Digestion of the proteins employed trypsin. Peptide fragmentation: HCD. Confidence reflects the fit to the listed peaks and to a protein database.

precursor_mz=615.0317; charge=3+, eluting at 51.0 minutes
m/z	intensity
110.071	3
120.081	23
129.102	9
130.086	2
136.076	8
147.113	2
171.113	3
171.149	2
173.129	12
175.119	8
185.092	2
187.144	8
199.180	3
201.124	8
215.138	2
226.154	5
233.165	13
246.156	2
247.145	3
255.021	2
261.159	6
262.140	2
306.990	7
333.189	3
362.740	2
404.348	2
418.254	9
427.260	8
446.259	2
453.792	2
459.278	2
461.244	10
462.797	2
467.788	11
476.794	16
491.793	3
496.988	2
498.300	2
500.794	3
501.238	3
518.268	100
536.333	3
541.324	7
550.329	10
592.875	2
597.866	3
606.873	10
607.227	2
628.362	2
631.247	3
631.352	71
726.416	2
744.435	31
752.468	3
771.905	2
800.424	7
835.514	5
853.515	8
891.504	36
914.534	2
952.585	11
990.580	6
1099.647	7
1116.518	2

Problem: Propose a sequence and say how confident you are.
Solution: KPKTPSLTVFLLGQSAR
P(correct): 99%

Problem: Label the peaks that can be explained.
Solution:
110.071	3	unknown
120.081	23	immonium F
129.102	9	unknown
130.086	2	unknown
136.076	8	unknown
147.113	2	unknown
171.113	3	internal LG
171.149	2	unknown
173.129	12	internal SL-CO
175.119	8	y1
185.092	2	internal PS
187.144	8	internal LT-CO
199.180	3	unknown
201.124	8	internal SL
215.138	2	internal LT
226.154	5	b2
233.165	13	internal FL-CO
246.156	2	y2
247.145	3	internal VF
255.021	2	unknown
261.159	6	internal FL
262.140	2	unknown
306.990	7	unknown
333.189	3	y3
362.740	2	unknown
404.348	2	unknown
418.254	9	b8-H2O^2
427.260	8	b8^2
446.259	2	y8^2
453.792	2	unknown
459.278	2	unknown
461.244	10	y4
462.797	2	unknown
467.788	11	b9-H2O^2
476.794	16	b9^2
491.793	3	unknown
496.988	2	unknown
498.300	2	unknown
500.794	3	unknown
501.238	3	y5-NH3
518.268	100	y5
536.333	3	unknown
541.324	7	b10-H2O^2
550.329	10	b10^2
592.875	2	unknown
597.866	3	b11-H2O^2
606.873	10	b11^2
607.227	2	unknown
628.362	2	unknown
631.247	3	unknown
631.352	71	y6
726.416	2	unknown
744.435	31	y7
752.468	3	b7
771.905	2	unknown
800.424	7	unknown
835.514	5	unknown
853.515	8	b8
891.504	36	y8
914.534	2	unknown
952.585	11	b9
990.580	6	y9
1099.647	7	b10
1116.518	2	unknown

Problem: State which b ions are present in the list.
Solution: b2, b7, b8, b9, b10 and b11.